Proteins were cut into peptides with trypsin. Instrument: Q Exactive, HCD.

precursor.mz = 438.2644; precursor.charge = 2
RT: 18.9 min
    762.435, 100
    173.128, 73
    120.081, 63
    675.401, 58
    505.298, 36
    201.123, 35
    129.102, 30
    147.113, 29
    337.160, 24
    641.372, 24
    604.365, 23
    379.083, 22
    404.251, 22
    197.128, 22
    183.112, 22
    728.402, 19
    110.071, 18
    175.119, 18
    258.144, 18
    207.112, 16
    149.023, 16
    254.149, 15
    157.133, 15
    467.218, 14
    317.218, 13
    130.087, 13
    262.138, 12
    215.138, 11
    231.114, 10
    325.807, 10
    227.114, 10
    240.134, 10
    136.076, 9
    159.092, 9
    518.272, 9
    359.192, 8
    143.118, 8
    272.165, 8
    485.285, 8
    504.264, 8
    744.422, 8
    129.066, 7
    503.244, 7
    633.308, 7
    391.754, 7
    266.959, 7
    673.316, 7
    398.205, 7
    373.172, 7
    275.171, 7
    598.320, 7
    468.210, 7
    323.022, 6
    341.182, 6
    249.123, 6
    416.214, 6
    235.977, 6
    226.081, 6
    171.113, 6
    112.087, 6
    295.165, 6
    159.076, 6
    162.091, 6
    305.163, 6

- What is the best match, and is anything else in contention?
  ISAVTSGIK (confident, 99%)

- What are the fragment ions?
  y1-H2O at 129.102, y1-NH3 at 130.087, int AV-CO at 143.118, y1 at 147.113, int SA at 159.076, int AV at 171.113, a2 at 173.128, b2-H2O at 183.112, b2 at 201.123, int SAV-H2O at 240.134, b3-H2O at 254.149, int SAV at 258.144, y3 at 317.218, int SAVT at 359.192, y4 at 404.251, y5 at 505.298, b7-H2O at 598.320, y6 at 604.365, y7 at 675.401, y8-H2O at 744.422, y8 at 762.435

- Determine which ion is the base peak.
  m/z 762.435, ion y8, the last 8 residues (SAVTSGIK), charge 1+.